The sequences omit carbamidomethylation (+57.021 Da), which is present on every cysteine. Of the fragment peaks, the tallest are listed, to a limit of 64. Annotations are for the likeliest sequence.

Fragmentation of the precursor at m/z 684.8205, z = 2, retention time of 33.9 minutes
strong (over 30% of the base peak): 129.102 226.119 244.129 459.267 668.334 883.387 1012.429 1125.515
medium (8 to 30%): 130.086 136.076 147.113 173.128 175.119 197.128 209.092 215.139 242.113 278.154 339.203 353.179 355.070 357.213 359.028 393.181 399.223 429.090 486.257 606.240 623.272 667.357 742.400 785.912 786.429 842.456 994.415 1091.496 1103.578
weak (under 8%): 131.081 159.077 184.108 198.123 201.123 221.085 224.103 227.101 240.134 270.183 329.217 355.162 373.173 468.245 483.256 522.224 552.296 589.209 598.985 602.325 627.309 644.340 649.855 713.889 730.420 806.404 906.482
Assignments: 147.113 -> y1 +K, 278.154 -> y2 +M, 393.181 -> y3 +D, 522.224 -> y4 +E, 623.272 -> y5 +T, 883.387 -> y7 +PY, 1012.429 -> y8 +E, 1125.515 -> y9 +L, 627.309 -> y10²⁺ +K, 244.129 -> b2 +DK, 357.213 -> b3 +L, 486.257 -> b4 +E, 1091.496 -> b9, 129.102 -> y1-H2O, 130.086 -> y1-NH3, 606.240 -> y5-NH3, 994.415 -> y8-H2O, 226.119 -> b2-H2O, 227.101 -> b2-NH3, 339.203 -> b3-H2O, 468.245 -> b4-H2O, 329.217 -> a3, 136.076 -> imm. Y
What it could be:
#1 DKLEPYTEDMK (almost certain, 99%)
Modified residues: none; Chemical formula: C59H93N13O22S; Theoretical neutral mass: 1367.6279 Da; Bond coverage: 9 of 10; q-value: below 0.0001; Order not shown by the fragments: P5-Y6

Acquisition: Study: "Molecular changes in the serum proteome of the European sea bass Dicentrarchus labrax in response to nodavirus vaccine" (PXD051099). Taxon: Dicentrarchus labrax. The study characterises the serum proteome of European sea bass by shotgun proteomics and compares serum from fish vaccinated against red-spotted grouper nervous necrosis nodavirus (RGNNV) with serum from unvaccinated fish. The proteins were cleaved with trypsin. The instrument used was Orbitrap Exploris 480.